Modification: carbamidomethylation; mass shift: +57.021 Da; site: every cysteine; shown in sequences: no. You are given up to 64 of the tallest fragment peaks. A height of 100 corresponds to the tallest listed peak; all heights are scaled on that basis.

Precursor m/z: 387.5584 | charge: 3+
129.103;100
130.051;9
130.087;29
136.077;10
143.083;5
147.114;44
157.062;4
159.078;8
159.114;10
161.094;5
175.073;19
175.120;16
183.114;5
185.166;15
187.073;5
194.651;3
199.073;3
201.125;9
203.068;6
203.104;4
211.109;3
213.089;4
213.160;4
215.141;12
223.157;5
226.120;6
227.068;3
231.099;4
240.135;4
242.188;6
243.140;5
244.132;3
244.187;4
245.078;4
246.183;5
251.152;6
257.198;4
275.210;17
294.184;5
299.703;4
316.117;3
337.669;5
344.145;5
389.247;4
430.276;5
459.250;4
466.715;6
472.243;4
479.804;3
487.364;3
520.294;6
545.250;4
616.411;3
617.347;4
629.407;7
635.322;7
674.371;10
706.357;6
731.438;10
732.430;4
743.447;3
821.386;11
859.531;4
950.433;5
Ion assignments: y1-H2O (129.103) | y1-NH3 (130.087) | y1 (147.114) | a2 (175.073) | y3²⁺ (194.651) | b2 (203.068) | y4²⁺ (244.187) | y2-H2O (257.198) | y2 (275.210) | y5-H2O²⁺ (299.703) | DEV internal (344.145) | VKDE internal (472.243) | y8²⁺ (479.804) | y4 (487.364) | y5 (616.411) | y6 (731.438) | y7 (859.531)
Assignment: DSVKDEVIKK [almost certain]
PTMs: none; Elemental formula: C50H89N13O18; Calculated monoisotopic mass: 1159.6449 Da; Mass error: +7.3 ppm; Backbone bonds with an ion: 8 of 9; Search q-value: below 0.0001; Source protein: Uncharacterized protein (A0A8R2AJT1); Protein positions: 47-56

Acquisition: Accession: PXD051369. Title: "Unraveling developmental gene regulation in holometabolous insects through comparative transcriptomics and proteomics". In terms of species, the sample is from Bombyx mori. Proteins were cut into peptides with trypsin. Note that the data were acquired on Orbitrap Exploris 480 with HCD fragmentation.